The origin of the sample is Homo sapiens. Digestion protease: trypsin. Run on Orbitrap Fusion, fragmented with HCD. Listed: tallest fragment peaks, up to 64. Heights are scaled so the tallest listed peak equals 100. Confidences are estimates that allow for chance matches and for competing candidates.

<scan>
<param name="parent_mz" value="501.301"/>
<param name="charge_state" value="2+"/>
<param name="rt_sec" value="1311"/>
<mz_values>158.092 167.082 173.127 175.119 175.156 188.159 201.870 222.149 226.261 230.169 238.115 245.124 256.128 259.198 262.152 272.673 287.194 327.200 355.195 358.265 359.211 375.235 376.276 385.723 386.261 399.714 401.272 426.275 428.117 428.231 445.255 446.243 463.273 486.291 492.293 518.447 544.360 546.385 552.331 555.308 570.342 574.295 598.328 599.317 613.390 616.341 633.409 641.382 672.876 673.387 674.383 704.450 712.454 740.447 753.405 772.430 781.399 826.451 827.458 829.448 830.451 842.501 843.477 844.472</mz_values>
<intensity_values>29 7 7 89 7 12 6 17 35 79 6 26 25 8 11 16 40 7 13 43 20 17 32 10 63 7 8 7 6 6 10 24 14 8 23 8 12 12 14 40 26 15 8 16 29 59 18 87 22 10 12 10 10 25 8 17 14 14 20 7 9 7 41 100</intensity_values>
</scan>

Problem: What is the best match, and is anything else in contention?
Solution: (tmt)-GVPSAVSR [99%]

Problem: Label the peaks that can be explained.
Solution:
- y1, 175.119
- b5, 641.382
- cleaved tag, 230.169
- b2, 386.261
- y6, 616.341
- a2, 358.265
- b1, 287.194
- y1-17, 158.092
- a5, 613.390
- b4, 570.342
- y2-17, 245.124
- internal-PSA, 256.128
- b6, 740.447
- precursor-18(2+), 492.293
- y6-17, 599.317
- b4-18, 552.331
- internal-VPSA, 355.195
- y2, 262.152
- a6, 712.454
- a1, 259.198
- y6-18, 598.328

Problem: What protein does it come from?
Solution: Gamma-tubulin complex component 3 (TUBGCP3, Q96CW5), residues 221 to 228.

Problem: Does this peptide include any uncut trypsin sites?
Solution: No missed cleavages.

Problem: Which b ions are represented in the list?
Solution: b1, b2, b4, b5 and b6.